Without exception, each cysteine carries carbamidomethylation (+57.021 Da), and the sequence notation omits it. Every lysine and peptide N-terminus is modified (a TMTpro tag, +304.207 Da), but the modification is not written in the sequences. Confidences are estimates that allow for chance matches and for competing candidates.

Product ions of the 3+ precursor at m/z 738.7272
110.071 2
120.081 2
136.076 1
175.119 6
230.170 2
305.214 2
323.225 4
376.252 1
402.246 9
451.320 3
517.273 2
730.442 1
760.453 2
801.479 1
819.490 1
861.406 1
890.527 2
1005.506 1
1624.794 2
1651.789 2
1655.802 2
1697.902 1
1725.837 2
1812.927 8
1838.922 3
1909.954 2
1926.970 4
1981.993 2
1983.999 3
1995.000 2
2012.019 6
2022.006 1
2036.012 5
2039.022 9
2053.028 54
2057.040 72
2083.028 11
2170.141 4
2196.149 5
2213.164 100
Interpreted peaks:
- 175.12: y1
- 305.21: cleaved tag
- 376.25: b1
- 402.25: y3
- 517.27: y4
- 730.44: b5-H2O
- 801.48: b6-H2O
- 819.49: b6
- 890.53: b7
- 1624.79: y15
- 1697.90: b14
- 1725.84: y16
- 1812.93: b15
- 1838.92: y17
- 1909.95: b16-NH3
- 1926.97: b16
Best hit: ALTGTAALTVQSQEDNLR + a sodium ion in place of a proton (+21.982 Da) (site open)
Confidence: 0.40
Precursor neutral mass: 2213.160 Da

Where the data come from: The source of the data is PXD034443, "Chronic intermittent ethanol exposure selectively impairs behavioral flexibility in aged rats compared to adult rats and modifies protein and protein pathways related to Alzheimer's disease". Origin (species): Rattus norvegicus. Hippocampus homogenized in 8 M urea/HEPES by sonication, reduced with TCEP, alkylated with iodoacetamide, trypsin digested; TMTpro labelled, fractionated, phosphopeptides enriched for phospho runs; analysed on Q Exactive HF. Conditions of this sample: material: hippocampus; time: aged (70 weeks old at start); tmt mix: ethanol gavage and water gavage rats; fraction: 1. The digestion used trypsin. The instrument was Q Exactive HF.